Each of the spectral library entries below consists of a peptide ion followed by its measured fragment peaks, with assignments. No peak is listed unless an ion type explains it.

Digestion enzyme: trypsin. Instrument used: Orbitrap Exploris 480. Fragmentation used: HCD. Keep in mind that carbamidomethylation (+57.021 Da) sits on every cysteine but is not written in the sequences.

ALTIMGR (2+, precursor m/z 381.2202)
{157.134, 92} <a2>
{158.092, 5} <y1-NH3>
{175.119, 13} <y1>
{185.129, 28} <b2>
{187.144, 35} <internal-LT-CO>
{189.071, 1} <internal-MG>
{197.128, 6} <internal-LT-H2O>
{215.114, 7} <y2-NH3>
{215.139, 14} <internal-LT>
{232.141, 9} <y2>
{238.635, 2} <y4++>
{268.165, 6} <b3-H2O>
{286.176, 6} <b3>
{336.697, 5} <y6-H2O++>
{346.152, 13} <y3-NH3>
{363.181, 51} <y3>
{372.218, 4} <parent-H2O++>
{459.242, 1} <y4-NH3>
{476.265, 35} <y4>
{577.312, 100} <y5>
{672.388, 4} <y6-H2O>
{690.396, 4} <y6>
Reliability: 99%